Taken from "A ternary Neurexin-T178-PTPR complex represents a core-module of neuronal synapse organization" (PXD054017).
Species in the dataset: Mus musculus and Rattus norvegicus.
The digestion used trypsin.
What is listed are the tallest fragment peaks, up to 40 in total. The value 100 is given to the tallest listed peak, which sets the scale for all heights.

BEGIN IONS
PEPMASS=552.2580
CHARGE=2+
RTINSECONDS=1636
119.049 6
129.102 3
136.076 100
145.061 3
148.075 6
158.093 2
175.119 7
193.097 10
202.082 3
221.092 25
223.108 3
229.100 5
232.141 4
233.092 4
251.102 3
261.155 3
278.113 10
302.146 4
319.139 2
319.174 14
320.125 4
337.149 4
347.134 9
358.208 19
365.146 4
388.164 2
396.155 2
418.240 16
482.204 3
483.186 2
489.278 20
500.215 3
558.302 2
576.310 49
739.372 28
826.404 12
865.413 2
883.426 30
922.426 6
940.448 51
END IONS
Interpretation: YGGSYSAVSGR
Confidence: 99%
Next best: none found
Mods: none | Theoretical neutral mass: 1102.5043 Da | Explained intensity: 86% | Backbone bonds with an ion: 10 of 10 | Order taken from the database: none
Explained peaks: Y immonium at 136.076, internal GS at 145.061, y1-NH3 at 158.093, y1 at 175.119, a2 at 193.097, internal GGS at 202.082, b2 at 221.092, internal SY-CO at 223.108, y2 at 232.141, internal SY-H2O at 233.092, internal SY at 251.102, b3 at 278.113, y3-NH3 at 302.146, y3 at 319.174, a4 at 337.149, b4-H2O at 347.134, b4 at 365.146, y4 at 418.240, y5 at 489.278, y6-H2O at 558.302, y6 at 576.310, y7 at 739.372, y8 at 826.404, y9-H2O at 865.413, y9 at 883.426, y10 at 940.448